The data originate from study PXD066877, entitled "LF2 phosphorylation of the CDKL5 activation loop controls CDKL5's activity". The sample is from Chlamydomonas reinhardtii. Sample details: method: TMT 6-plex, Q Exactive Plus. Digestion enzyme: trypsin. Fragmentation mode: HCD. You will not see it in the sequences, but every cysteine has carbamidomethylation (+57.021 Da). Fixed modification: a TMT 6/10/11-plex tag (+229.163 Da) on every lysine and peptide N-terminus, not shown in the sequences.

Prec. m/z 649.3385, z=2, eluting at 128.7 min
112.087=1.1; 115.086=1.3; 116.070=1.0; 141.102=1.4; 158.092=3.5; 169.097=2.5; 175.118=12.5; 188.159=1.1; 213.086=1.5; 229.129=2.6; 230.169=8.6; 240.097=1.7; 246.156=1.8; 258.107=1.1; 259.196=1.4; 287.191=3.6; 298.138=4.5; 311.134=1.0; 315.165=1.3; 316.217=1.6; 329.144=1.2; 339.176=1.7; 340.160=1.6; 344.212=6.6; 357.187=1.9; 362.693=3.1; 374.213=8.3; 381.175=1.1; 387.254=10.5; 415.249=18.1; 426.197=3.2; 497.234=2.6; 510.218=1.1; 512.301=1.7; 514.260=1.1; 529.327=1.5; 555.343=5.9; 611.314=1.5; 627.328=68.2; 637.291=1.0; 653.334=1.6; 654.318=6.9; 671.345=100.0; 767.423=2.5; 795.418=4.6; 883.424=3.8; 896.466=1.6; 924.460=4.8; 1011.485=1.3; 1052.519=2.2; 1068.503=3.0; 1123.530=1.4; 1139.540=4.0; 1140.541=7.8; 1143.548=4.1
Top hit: GGAPDPAEQAR, probability 0.99
Explained intensity: 88% | Bond coverage: 9 of 10 | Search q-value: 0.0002 | Species: Chlamydomonas reinhardtii | Observed mass: 1296.662 Da | Order taken from the database: P6-A7
Matched peaks: {"671.345": "y6", "627.328": "b5", "415.249": "b3", "175.118": "y1", "387.254": "a3", "230.169": "tag ion", "374.213": "y3", "654.318": "y6-17", "344.212": "b2", "924.460": "b8", "795.418": "b7", "298.138": "int PAE", "883.424": "y8", "287.191": "b1", "158.092": "y1-17", "426.197": "int PAEQ", "229.129": "y2-17", "497.234": "y10-18^2", "169.097": "int AP", "767.423": "a7", "1052.519": "b9", "357.187": "y3-17", "246.156": "y2", "240.097": "int EQ-18", "512.301": "b4", "896.466": "a8", "316.217": "a2", "653.334": "y6-18", "213.086": "int PD", "141.102": "int AP-28", "259.196": "a1", "1011.485": "y10", "329.144": "int AEQ", "258.107": "int EQ", "112.087": "imm R-17", "510.218": "int PDPAE", "381.175": "int APDP", "311.134": "int AEQ-18"}